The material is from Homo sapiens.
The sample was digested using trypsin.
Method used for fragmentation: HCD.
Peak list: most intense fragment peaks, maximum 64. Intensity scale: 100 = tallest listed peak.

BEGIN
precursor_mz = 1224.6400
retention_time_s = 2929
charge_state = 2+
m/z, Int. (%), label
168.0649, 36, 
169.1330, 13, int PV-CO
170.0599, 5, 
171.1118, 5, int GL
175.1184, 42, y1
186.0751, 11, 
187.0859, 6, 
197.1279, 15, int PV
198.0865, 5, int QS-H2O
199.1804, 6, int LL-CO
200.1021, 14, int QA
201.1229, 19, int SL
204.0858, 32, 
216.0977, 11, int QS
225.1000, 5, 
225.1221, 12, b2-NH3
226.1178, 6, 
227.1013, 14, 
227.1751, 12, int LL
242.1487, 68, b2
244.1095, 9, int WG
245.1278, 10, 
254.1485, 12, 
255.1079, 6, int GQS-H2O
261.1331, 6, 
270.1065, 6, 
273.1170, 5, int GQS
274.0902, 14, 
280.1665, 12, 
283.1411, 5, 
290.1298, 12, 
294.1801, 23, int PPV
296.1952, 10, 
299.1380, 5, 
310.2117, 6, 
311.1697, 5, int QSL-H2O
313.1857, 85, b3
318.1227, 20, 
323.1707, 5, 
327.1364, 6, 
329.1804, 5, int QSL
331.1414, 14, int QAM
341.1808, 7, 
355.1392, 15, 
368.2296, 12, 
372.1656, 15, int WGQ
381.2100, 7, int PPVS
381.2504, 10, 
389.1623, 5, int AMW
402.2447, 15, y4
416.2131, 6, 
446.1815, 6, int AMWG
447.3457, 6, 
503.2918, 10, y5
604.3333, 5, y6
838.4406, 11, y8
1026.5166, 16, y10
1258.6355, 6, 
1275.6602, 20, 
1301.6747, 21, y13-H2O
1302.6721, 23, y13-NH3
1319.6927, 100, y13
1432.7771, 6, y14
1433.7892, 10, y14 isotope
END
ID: LQAMWGQSLLPPVSTSFTTGGLR selected as M+1 [0.90]
Modifications: none; Elemental formula: C110H175N29O32S; Monoisotopic mass: 2446.2679 Da; Backbone bonds with an ion: 10 of 22; Protein's organism: Homo sapiens; Neutral mass: 2447.265 Da (M+1 peak)